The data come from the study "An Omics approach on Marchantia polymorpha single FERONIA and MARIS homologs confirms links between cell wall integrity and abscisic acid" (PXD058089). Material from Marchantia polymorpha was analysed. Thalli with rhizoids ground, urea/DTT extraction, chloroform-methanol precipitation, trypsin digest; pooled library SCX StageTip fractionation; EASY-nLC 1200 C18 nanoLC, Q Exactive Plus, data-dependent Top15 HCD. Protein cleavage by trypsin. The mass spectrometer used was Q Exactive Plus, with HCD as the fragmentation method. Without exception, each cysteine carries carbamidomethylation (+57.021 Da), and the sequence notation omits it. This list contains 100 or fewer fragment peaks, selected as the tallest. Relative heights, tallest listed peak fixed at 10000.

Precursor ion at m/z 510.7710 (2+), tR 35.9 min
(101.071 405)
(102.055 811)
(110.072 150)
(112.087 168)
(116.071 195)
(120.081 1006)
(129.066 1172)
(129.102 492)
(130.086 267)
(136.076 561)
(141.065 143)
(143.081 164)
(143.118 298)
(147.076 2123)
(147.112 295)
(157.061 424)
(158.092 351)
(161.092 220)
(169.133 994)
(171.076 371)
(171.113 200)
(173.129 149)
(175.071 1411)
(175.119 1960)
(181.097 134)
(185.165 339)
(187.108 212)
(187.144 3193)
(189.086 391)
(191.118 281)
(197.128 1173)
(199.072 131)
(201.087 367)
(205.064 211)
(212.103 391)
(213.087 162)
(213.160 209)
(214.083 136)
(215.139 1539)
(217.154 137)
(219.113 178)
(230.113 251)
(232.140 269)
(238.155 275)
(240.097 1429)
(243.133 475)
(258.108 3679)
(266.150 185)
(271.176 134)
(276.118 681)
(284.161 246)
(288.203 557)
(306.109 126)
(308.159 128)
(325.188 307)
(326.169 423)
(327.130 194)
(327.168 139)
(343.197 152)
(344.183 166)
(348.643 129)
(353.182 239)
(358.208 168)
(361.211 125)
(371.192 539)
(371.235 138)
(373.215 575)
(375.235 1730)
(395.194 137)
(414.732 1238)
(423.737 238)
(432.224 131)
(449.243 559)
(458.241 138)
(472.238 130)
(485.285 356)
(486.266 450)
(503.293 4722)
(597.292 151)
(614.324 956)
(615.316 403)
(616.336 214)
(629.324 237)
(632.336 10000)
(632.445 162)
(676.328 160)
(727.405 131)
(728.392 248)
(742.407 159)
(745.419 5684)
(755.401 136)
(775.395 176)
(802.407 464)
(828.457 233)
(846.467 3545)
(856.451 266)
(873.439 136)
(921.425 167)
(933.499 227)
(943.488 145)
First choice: SSTLEQSLR
Confidence: 0.99
Competing matches: none
Chemical formula: C41H73N13O17
Theoretical neutral mass: 1019.5247 Da
Bond coverage: 8 of 8
Measured neutral mass: 1019.527 Da
Order taken from the database: none
Matched peaks:
- Q immonium, 101.071
- E immonium, 102.055
- R-NH3 immonium, 112.087
- a2, 147.076
- b2-H2O, 157.061
- y1-NH3, 158.092
- int ST-CO, 161.092
- int ST-H2O, 171.076
- b2, 175.071
- y1, 175.119
- int TL-CO, 187.144
- int ST, 189.086
- int TL-H2O, 197.128
- int TL, 215.139
- int LE, 243.133
- b3-H2O, 258.108
- y2-NH3, 271.176
- b3, 276.118
- y2, 288.203
- y5-NH3 2+, 308.159
- int TLE-H2O, 326.169
- int TLE, 344.183
- y3-NH3, 358.208
- b4-H2O, 371.192
- y6 2+, 373.215
- y3, 375.235
- y7-H2O 2+, 414.732
- y7 2+, 423.737
- int TLEQ, 472.238
- y4-H2O, 485.285
- y4-NH3, 486.266
- y4, 503.293
- y5-H2O, 614.324
- y5, 632.336
- y6-H2O, 727.405
- y6-NH3, 728.392
- y6, 745.419
- y7-H2O, 828.457
- y7, 846.467
- y8, 933.499